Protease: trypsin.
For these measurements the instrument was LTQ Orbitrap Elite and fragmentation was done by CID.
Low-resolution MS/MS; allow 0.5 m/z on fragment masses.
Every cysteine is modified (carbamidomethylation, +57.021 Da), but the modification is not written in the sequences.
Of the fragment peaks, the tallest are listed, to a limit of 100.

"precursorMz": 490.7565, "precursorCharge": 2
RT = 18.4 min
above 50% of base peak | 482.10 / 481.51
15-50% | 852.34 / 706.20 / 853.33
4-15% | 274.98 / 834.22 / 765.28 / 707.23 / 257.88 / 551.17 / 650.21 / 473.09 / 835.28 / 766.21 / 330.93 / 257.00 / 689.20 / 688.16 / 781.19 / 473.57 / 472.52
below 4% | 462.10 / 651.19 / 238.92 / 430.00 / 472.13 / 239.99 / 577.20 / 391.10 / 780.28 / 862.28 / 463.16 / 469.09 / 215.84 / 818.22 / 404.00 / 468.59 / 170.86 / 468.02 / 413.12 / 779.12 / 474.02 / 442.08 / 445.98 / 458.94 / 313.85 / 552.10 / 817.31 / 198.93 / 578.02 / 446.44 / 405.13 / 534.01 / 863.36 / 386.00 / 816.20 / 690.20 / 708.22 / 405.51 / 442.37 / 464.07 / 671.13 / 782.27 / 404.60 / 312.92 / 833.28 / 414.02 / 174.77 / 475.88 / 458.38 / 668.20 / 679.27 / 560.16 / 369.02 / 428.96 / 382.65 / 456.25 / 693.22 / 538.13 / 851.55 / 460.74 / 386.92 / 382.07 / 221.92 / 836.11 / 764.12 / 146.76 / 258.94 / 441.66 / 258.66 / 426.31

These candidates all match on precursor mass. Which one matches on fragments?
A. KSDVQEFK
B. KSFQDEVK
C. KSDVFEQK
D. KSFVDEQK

(C)
A count of matched b and y ions gives 10 for A, 6 for B, 14 for C and 11 for D.

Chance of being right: 99%
Peak identities:
y2+	274.98
y3+	404.00
y4+	551.17
y5+	650.21
y6+	765.28
y7+	852.34
b3+	330.93
b4+	430.00
b5+	577.20
b6+	706.20
b7+	834.22
y2-H2O+	257.00
b4-NH3+	413.12
b6-H2O+	688.16
b6-NH3+	689.20
prec-H2O++	482.10
y4+ M+1	552.10
y5+ M+1	651.19
b6-NH3+ M+1	690.20
b6+ M+1	707.23
y6+ M+1	766.21
y7+ M+1	853.33